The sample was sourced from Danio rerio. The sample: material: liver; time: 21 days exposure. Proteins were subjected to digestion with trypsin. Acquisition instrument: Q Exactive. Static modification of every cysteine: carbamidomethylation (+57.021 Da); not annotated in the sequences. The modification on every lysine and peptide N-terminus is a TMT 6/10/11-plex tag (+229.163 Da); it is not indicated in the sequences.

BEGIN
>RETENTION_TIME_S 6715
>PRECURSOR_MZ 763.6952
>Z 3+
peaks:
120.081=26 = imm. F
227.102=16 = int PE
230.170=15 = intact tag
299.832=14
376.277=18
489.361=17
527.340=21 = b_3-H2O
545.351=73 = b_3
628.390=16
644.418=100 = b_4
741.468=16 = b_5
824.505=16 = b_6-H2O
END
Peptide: TITVPTEGCFCPEGTMLF
Estimated confidence: tentative
Measured neutral mass: 2288.064 Da